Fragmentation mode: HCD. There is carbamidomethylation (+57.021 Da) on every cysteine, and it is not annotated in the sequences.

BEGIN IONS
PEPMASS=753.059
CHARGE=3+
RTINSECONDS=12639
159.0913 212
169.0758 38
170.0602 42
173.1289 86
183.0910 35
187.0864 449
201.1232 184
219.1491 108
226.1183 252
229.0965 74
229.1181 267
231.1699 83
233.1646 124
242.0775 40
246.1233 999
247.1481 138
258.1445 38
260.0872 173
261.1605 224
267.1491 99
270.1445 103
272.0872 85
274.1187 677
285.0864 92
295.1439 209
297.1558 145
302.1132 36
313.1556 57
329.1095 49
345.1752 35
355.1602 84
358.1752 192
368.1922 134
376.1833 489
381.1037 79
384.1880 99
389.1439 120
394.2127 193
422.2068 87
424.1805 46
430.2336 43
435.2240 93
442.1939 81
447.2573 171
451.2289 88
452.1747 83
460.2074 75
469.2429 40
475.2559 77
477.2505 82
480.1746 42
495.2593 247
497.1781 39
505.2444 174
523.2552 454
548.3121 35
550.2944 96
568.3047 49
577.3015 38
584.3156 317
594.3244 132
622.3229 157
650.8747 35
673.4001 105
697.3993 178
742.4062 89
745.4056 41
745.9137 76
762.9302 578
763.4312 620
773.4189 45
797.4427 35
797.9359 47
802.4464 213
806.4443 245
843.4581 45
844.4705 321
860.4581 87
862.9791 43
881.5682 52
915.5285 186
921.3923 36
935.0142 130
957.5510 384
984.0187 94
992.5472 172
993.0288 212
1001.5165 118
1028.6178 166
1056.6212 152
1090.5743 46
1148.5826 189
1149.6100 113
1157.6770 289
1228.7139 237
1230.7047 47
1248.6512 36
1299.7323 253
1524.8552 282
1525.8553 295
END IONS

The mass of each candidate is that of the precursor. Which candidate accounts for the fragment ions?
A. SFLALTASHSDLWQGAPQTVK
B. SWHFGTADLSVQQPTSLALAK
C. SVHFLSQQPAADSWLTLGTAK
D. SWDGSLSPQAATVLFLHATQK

SWDGSLSPQAATVLFLHATQK, labeled D. Count the b and y ions that match: 1 for A, 3 for B, 1 for C and 16 for D.

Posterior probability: 0.99
Fragment matches:
mz,ion
159.0913,immonium W
242.0775,DGS-18 internal
246.1233,a2
258.1445,y2-17
260.0872,DGS internal
274.1187,b2
297.1558,PQA internal
345.1752,GSLS internal
368.1922,PQAA internal
384.1880,SPQA internal
389.1439,b3
430.2336,y4-17
447.2573,y4
469.2429,PQAAT internal
568.3047,PQAATV internal
584.3156,y5
697.3993,y6
762.9302,y14(2+)
763.4312,y14(2+)+i
797.4427,y15-18(2+)
797.9359,y15-17(2+)
806.4443,y15(2+)
844.4705,y7
862.9791,y16(2+)
935.0142,y18(2+)
957.5510,y8
984.0187,y19-17(2+)
1056.6212,y9
1157.6770,y10
1228.7139,y11
1299.7323,y12
1524.8552,y14
1525.8553,y14+i